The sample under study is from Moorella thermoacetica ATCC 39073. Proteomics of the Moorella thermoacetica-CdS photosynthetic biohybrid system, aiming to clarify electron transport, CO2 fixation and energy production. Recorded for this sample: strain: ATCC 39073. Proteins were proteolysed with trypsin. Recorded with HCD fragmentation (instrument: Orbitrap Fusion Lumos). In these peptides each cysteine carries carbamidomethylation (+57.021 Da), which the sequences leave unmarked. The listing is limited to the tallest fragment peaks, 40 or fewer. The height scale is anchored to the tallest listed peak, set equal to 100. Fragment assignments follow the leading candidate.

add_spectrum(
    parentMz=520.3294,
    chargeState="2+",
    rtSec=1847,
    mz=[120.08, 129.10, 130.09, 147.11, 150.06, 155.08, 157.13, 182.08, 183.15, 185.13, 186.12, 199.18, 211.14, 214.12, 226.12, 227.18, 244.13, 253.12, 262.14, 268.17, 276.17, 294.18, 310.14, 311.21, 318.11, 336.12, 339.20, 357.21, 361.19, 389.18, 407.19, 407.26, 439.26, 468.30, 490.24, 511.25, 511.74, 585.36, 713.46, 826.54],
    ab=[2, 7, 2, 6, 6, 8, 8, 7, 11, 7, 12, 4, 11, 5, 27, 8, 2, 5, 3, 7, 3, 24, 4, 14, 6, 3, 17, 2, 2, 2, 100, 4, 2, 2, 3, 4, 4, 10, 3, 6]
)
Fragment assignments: y1+ 147.11, y2+ 262.14, y5+ 585.36, y6+ 713.46, y7+ 826.54, b2+ 214.12, y1-H2O+ 129.10, y1-NH3+ 130.09, y2-H2O+ 244.13, y3-H2O+ 357.21, b5-NH3++ 268.17, a2+ 186.12
Possible sequences:
1. NVLKPLIDK	99%
Molecular formula: C48H86N12O13
Calculated monoisotopic mass: 1038.6437 Da
Matched intensity: 18%
Bond coverage: 5 of 8
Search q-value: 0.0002
Taxon: Moorella thermoacetica
Precursor neutral mass: 1038.644 Da
Cleavage: one end was not made by the enzyme